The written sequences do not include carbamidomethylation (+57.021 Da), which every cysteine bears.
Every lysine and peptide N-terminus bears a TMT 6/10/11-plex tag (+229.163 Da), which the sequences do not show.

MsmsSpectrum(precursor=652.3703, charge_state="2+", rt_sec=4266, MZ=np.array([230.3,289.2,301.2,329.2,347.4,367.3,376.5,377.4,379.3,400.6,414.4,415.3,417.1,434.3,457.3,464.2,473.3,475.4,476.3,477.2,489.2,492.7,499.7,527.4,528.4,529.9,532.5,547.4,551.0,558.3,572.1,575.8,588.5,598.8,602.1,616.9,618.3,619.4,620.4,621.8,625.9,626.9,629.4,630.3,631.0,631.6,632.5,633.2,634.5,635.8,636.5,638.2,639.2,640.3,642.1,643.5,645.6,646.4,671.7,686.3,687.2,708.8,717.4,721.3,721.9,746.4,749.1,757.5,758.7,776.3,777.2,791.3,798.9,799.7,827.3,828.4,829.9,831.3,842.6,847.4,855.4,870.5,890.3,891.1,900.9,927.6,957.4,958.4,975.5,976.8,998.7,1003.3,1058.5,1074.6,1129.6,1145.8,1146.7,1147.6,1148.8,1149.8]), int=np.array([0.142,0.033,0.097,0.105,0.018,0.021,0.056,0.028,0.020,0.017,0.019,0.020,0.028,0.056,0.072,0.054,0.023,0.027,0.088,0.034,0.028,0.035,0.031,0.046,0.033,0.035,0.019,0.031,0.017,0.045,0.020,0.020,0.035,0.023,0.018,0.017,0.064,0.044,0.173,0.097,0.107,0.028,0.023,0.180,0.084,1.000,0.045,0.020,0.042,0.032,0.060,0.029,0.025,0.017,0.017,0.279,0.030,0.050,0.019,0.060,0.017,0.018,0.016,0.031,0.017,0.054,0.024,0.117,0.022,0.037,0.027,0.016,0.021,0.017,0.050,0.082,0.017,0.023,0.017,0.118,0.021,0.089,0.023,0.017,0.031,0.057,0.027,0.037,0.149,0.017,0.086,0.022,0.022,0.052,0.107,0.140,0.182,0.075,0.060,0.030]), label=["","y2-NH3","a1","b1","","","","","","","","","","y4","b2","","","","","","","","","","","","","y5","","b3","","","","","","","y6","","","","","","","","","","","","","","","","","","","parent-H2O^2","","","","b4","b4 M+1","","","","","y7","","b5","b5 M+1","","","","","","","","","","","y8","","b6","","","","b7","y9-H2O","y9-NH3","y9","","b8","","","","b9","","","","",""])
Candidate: VQTQALGAMR
Reliability: 99%
PTMs: only the fixed ones
Molecular formula: C52[13C]4H99N16[15N]O16S
Calculated monoisotopic mass: 1302.7281 Da
Precursor mass error: -1.6 ppm
Explained intensity: 29%
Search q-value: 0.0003
Protein match: Epidermal growth factor receptor substrate 15 (PAPYR_9630, A0ABQ8U7U6)
Organism: Paratrimastix pyriformis
Precursor neutral mass: 1302.726 Da
Residues the ladder does not order: none

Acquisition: Taxon: Paratrimastix pyriformis. Protease for the digest: trypsin. The instrument in this experiment was Orbitrap Fusion; ions were fragmented by CID. The fragment scans are low resolution (about ±0.5 m/z).